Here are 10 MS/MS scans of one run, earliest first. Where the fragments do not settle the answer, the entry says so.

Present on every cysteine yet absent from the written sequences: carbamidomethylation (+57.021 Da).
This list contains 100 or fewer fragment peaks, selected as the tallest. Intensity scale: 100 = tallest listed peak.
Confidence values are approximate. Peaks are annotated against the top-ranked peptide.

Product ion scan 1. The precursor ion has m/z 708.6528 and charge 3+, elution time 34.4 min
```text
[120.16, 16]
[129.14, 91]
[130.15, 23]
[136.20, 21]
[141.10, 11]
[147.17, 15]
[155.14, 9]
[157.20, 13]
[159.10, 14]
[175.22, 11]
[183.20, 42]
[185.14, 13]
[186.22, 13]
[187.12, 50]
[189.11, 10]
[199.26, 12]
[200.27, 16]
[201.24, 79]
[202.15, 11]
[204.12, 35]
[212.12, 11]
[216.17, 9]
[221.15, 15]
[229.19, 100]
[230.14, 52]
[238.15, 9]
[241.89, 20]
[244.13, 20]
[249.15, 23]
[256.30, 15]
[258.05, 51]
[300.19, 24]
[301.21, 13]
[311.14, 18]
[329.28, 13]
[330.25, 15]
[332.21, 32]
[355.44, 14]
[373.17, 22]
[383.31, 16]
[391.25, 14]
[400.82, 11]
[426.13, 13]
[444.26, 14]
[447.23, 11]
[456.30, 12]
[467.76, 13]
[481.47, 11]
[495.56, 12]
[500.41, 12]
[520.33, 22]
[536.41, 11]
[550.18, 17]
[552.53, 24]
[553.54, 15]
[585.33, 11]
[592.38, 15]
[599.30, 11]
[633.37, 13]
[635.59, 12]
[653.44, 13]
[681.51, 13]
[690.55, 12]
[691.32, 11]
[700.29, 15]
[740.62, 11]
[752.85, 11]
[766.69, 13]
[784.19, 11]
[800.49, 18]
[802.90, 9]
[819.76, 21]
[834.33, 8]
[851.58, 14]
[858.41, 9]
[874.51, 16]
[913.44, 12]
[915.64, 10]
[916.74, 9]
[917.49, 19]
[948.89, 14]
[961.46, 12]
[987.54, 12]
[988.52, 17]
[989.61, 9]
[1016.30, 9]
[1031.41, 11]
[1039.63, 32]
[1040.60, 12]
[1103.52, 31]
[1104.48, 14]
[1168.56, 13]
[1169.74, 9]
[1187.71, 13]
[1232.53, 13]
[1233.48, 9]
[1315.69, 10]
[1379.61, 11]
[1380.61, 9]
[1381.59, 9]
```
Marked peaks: none
Putative IDs: no peptide assigned

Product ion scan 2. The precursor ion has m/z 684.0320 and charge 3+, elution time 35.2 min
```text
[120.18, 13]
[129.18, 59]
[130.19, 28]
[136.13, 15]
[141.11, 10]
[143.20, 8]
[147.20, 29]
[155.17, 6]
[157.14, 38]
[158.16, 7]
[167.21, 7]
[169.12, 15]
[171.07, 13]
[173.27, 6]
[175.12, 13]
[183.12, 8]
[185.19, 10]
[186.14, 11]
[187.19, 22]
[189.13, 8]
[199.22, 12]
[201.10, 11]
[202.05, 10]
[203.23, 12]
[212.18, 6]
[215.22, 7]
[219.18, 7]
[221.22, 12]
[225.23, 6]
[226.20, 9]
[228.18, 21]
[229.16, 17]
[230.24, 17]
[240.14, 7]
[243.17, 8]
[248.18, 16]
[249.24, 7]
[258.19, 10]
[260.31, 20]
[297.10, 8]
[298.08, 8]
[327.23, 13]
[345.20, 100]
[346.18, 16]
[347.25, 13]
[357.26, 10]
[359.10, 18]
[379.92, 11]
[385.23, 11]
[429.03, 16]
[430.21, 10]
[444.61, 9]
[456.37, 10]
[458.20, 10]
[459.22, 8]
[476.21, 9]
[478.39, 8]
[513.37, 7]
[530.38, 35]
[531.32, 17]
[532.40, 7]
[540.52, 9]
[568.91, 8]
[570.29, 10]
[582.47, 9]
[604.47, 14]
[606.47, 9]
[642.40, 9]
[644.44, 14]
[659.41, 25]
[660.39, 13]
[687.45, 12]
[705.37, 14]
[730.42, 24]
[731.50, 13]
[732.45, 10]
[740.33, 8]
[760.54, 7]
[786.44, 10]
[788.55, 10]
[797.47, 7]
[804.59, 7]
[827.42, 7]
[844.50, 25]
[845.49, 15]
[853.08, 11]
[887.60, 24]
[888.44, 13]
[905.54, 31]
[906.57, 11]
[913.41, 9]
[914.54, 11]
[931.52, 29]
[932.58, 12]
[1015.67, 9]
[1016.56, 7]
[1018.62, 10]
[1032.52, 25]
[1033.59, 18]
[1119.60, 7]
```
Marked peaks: none
Putative IDs: no peptide assigned

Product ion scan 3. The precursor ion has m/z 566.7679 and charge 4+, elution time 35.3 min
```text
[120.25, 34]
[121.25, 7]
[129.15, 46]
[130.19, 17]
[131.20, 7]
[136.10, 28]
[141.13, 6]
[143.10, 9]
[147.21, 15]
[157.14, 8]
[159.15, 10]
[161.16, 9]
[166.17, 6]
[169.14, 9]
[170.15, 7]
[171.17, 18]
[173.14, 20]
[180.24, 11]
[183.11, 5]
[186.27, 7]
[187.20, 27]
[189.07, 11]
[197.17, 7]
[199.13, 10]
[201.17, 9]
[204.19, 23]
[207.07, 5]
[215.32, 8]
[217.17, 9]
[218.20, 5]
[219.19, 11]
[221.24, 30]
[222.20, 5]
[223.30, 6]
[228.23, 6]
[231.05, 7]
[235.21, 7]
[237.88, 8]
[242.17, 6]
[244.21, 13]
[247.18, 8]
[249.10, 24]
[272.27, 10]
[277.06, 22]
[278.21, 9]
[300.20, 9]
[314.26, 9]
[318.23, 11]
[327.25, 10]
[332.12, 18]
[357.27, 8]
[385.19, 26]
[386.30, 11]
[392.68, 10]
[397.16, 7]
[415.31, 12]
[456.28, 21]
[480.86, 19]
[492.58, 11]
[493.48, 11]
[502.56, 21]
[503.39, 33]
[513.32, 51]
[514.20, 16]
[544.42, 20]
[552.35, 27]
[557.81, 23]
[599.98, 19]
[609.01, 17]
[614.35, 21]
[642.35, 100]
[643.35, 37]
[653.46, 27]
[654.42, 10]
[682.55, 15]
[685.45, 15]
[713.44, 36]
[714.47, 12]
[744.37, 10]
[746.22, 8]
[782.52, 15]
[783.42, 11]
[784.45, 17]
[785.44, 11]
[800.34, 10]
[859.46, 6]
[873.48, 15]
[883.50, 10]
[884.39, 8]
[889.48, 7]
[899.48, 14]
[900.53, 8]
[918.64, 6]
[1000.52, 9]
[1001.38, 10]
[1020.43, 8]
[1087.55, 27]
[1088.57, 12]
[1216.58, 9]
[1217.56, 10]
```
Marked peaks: none
Putative IDs: no reliable match

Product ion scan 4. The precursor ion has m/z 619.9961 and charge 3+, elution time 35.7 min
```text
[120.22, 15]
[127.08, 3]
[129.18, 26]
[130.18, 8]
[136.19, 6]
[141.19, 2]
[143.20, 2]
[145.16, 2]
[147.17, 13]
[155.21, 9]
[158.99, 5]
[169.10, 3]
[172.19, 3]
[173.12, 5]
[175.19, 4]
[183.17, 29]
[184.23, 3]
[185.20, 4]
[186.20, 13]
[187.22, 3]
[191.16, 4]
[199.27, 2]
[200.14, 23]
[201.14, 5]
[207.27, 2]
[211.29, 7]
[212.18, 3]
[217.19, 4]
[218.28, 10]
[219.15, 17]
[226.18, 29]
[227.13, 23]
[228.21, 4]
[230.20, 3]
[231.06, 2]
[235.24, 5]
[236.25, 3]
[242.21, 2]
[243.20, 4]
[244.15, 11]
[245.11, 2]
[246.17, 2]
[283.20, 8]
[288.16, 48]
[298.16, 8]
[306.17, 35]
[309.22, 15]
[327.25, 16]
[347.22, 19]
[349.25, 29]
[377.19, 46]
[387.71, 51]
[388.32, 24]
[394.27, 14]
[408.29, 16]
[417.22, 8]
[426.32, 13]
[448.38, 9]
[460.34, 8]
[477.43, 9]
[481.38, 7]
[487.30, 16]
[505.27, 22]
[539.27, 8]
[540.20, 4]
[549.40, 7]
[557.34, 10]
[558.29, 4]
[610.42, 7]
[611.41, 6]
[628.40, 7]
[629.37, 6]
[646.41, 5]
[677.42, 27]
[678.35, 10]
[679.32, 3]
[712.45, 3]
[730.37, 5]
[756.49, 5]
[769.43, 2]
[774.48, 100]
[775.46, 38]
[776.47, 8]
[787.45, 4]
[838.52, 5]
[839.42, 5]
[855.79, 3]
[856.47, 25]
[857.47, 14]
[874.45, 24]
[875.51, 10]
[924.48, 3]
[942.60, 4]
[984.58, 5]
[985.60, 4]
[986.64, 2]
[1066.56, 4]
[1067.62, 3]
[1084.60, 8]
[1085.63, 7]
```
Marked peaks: none
Putative IDs: unassigned

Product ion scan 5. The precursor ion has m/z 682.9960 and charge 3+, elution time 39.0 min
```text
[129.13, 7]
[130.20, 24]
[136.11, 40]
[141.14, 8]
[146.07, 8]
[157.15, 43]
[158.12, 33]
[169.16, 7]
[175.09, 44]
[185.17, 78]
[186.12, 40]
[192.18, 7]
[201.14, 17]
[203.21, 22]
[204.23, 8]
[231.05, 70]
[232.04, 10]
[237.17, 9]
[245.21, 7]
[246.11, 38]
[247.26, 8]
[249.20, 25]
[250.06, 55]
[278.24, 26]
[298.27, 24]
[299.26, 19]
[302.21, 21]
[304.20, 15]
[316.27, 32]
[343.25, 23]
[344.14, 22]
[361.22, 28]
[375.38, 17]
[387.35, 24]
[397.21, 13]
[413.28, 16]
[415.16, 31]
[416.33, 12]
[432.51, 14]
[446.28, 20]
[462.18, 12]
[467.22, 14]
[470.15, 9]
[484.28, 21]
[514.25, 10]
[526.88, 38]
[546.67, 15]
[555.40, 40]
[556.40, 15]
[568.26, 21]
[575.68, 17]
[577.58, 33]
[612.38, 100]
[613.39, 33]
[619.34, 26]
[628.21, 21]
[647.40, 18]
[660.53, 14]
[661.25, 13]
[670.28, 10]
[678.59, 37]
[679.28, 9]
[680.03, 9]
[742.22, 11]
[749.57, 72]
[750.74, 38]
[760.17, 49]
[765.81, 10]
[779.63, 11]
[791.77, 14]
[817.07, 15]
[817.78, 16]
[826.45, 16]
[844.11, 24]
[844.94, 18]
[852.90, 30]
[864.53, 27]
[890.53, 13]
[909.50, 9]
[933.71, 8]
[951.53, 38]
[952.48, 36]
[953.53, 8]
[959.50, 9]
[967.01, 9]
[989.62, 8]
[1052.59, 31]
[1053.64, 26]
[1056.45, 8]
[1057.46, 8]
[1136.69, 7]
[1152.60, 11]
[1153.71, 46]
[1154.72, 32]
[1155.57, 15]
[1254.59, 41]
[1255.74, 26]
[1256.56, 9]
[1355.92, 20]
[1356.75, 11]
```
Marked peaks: y1 +R (175.09), y2 +A (246.11), y5 +PVI (555.40), y5++ (278.24), y6 +G (612.38), y7 +H (749.57), y7++ (375.38), y8 +D (864.53), y9 +S (951.53), y10 +T (1052.59), y10++ (526.88), y11 +T (1153.71), y11++ (577.58), y12 +T (1254.59), y13++ +T (678.59), y14++ +Y (760.17), y15++ +N (817.07), y16++ +A (852.90), b2 +N[+0.9840]D (231.05), b4 +IA (415.16), y1-H2O (157.15), y11-NH3 (1136.69), a3 (316.27), b4-H2O or b7++ (397.21), immonium Y (136.11), b4 13C (416.33), y5 13C (556.40), y6 13C (613.39), y7 13C (750.74), y10 13C (1053.64), y11 13C (1154.72), y12 13C (1255.74)
Putative IDs:
#1 N[+0.9840]DIANYTTTTSDHGPVIAR | very likely, 90%
Formula: C86H135N25O33
Residues whose order the peaks leave open: N1-D2, P15-I17

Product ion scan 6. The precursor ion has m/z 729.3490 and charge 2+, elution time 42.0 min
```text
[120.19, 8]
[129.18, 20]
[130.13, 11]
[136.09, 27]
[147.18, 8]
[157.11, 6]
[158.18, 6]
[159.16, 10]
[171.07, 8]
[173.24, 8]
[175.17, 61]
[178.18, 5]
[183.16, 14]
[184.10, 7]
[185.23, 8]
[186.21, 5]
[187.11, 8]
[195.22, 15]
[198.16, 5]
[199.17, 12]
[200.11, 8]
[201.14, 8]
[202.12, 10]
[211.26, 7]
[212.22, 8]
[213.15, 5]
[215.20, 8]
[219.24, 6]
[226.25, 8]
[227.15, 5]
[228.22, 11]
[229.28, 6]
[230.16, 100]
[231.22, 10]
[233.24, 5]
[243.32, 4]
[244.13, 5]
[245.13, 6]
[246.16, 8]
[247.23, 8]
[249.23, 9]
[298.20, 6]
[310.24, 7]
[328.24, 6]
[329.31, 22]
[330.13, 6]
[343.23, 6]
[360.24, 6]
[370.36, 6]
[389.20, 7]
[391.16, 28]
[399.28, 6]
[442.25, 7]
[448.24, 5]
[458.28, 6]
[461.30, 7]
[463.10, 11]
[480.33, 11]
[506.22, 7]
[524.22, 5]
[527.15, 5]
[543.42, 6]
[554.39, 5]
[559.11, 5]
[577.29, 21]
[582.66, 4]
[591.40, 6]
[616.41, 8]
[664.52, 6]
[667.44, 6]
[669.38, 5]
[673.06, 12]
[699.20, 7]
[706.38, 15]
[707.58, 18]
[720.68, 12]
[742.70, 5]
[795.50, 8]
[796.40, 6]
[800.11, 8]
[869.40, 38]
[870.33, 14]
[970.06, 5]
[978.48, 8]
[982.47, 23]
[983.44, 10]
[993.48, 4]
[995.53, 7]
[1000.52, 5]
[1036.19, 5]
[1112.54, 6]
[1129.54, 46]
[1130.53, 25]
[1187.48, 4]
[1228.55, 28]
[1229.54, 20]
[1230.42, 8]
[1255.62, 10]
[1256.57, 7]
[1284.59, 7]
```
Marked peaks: none
Putative IDs: no reliable match

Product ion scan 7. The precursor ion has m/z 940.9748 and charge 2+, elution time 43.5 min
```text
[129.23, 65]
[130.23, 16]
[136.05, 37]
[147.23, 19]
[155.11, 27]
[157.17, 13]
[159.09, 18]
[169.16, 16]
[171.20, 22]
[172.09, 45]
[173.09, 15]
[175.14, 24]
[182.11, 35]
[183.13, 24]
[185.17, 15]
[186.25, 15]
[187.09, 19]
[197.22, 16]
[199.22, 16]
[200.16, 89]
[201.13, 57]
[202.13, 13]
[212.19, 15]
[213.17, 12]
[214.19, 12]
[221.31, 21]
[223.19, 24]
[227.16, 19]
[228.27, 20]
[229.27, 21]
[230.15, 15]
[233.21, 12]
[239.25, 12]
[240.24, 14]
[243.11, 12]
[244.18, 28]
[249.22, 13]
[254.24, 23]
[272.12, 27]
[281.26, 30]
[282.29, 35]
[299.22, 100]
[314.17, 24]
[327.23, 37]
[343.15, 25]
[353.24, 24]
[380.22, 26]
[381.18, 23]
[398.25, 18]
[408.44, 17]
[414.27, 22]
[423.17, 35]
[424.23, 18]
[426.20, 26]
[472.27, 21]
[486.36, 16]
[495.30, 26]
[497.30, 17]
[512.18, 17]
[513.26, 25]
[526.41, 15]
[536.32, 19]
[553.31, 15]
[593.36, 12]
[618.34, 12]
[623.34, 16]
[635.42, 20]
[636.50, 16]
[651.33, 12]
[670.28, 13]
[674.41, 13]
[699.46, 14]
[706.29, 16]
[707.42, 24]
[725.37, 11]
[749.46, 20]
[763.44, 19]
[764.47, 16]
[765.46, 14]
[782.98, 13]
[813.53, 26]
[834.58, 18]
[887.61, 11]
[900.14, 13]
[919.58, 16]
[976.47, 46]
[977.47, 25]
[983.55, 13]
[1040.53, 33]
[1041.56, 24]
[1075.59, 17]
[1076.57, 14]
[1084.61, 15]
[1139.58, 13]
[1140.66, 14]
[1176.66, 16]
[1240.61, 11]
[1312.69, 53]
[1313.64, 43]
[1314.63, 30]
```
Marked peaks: none
Putative IDs: none found

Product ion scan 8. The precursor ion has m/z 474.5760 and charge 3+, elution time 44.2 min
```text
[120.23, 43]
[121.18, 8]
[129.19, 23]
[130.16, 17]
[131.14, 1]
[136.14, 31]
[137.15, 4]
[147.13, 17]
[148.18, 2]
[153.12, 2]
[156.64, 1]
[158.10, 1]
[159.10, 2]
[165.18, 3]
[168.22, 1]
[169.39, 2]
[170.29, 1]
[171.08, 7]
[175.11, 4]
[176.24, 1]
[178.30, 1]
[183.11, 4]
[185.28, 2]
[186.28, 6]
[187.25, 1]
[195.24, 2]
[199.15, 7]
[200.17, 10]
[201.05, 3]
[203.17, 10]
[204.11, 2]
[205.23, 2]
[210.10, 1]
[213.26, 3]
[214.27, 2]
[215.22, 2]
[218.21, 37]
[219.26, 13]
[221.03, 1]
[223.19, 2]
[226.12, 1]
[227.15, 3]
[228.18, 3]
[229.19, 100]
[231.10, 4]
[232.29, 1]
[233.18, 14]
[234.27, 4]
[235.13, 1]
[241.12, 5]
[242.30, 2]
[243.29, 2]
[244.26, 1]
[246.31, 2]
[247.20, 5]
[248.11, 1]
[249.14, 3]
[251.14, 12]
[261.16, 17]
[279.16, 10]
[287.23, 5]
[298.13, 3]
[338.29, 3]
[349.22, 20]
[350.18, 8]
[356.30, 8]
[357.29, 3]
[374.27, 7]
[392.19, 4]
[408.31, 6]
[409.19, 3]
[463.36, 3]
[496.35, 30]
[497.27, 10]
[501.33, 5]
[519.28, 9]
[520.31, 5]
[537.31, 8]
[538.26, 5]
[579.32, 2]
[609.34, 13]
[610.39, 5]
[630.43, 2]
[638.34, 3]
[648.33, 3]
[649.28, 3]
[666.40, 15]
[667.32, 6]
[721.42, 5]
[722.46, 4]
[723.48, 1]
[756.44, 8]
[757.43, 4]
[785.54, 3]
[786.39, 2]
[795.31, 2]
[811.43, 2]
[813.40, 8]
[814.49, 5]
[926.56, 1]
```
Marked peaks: none
Putative IDs: unknown

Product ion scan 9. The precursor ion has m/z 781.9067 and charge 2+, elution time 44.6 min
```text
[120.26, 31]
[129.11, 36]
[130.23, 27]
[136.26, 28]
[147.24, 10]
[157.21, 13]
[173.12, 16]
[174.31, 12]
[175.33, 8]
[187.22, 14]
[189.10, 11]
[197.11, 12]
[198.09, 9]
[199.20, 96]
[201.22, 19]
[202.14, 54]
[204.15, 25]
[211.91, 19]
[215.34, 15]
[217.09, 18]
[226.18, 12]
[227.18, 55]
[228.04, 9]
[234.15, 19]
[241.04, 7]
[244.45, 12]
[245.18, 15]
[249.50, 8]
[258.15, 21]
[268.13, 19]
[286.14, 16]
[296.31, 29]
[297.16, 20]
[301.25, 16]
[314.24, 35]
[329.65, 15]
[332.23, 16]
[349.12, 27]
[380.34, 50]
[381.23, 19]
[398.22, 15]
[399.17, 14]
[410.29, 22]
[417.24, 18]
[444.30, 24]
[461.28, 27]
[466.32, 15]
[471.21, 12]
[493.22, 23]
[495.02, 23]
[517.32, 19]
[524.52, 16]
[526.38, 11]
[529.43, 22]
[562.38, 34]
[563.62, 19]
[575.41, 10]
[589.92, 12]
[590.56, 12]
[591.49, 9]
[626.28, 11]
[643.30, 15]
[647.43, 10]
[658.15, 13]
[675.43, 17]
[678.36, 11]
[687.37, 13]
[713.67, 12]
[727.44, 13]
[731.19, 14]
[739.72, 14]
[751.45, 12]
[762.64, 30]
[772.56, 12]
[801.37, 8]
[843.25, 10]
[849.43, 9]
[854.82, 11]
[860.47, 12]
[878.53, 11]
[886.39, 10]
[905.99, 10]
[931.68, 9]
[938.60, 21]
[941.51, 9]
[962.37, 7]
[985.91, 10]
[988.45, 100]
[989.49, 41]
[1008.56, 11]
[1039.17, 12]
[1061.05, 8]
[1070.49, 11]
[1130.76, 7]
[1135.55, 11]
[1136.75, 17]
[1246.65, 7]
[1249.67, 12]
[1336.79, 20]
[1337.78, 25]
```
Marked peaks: none
Putative IDs: none found

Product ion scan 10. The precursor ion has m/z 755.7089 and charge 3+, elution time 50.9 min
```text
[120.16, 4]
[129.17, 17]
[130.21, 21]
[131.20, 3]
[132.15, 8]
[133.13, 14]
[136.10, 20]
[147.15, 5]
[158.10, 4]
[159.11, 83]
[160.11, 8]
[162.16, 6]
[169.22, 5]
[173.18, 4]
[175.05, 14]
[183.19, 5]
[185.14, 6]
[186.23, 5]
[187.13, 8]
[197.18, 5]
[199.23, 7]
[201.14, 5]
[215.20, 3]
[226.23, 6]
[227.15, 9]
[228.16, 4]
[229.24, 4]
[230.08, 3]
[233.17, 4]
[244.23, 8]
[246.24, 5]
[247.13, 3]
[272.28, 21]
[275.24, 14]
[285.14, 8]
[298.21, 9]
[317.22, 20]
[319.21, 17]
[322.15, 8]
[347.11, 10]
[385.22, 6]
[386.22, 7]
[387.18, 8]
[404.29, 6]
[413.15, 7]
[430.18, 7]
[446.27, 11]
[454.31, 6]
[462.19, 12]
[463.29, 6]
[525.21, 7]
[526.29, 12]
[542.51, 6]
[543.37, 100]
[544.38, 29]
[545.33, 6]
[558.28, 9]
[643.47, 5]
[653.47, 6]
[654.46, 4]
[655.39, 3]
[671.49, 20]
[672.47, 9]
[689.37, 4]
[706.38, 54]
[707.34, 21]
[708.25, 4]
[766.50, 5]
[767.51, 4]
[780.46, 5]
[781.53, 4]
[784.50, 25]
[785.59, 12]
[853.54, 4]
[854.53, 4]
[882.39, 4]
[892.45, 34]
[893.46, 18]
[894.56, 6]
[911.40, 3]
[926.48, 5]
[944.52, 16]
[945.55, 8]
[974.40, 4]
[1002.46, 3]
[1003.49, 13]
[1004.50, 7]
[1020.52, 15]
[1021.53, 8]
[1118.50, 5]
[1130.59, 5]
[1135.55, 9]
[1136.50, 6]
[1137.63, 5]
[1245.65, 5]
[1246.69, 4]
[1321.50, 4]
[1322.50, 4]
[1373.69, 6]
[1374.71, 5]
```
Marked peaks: none
Putative IDs: no peptide assigned

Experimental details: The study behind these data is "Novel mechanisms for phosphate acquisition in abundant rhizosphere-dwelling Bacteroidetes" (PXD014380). The sample was obtained from Flavobacterium sp. 316. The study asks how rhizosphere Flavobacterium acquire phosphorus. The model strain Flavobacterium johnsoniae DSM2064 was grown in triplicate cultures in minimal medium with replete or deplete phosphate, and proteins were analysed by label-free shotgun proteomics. Recorded for this sample: strain: DSM2064 (UW101); treatment: phosphate replete; dose: 1.4 mM KH2PO4; medium: Minimal A medium with glucose. Proteins were cut into peptides with trypsin. The peptides were measured on Orbitrap Fusion ETD. Fragments were measured at unit resolution, so match them within 0.5 m/z.